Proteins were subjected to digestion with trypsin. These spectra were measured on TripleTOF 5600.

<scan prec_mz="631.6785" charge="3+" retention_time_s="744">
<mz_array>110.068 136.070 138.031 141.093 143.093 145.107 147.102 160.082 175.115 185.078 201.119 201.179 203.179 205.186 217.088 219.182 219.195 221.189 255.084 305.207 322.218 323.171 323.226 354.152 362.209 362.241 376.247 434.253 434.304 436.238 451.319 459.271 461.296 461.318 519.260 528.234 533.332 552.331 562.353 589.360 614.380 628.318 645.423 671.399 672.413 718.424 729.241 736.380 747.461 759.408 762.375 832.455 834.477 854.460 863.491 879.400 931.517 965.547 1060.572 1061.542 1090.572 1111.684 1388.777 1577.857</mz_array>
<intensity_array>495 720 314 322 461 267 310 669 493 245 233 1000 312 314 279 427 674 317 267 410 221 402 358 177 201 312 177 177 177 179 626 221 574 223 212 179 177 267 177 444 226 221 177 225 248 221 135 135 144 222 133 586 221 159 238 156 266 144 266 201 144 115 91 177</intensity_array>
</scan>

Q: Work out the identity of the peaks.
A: {"y_1 +K(+304.21)": 451.319, "y_2 +Y": 614.380, "y_3 +G": 671.399, "y_4 +Y": 834.477, "b_1 +(+304.21)-G": 362.241, "b_2 +V": 461.296, "b_3 +Q": 589.360, "b_5 +EN": 832.455, "b_6 +V": 931.517}

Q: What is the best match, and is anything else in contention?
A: (+304.21)-GVQENVQYGYK(+304.21) - 0.99

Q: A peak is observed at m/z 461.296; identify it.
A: The peak at m/z 461.296 comes from b_2, that is, the first 2 residues (GV), charge 1+.

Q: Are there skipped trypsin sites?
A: No missed sites.